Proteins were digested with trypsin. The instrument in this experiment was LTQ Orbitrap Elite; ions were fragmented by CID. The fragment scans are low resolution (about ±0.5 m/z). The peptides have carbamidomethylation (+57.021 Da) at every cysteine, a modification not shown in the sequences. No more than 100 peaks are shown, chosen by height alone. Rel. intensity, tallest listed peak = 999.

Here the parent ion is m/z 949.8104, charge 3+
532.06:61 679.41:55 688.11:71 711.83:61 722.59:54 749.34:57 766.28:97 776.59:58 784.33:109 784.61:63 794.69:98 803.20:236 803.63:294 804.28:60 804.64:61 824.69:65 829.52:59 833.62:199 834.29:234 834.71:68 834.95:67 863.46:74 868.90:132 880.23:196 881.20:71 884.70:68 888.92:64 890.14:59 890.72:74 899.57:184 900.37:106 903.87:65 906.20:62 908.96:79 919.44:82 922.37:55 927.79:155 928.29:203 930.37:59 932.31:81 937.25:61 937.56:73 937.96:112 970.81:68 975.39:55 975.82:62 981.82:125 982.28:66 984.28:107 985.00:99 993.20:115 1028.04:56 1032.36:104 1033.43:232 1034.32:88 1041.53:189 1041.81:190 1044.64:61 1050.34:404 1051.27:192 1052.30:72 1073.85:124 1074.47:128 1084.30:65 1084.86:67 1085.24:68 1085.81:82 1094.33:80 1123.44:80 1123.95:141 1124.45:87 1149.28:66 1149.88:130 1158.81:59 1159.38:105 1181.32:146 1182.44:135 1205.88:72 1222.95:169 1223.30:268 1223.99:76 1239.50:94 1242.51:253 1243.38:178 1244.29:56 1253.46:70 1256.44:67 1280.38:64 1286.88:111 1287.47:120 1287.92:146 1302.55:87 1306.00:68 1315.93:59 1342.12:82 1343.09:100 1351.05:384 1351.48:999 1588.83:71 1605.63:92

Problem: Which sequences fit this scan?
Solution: NHGAAYIASFPIPEVVMGINSFEQGAK (very strong, 99%)

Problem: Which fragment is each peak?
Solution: 532.06 [y5], 766.28 [y7], 784.33 [b15^2], 803.63 [y15^2], 834.29 [b16^2], 880.23 [y8], 881.20 [y8+i], 899.57 [b17^2 or y17-18^2], 928.29 [b18^2], 981.82 [y18^2], 984.28 [b19^2], 993.20 [y9], 1041.81 [b20^2], 1050.34 [y10], 1051.27 [y10+i], 1084.86 [b21^2], 1181.32 [y11], 1182.44 [y11+i], 1223.30 [b23^2], 1242.51 [b12], 1243.38 [b12+i], 1280.38 [y12], 1287.47 [b24^2], 1342.12 [b26-18^2], 1351.48 [b26^2], 1605.63 [y15]

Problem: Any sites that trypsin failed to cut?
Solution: Count: 0.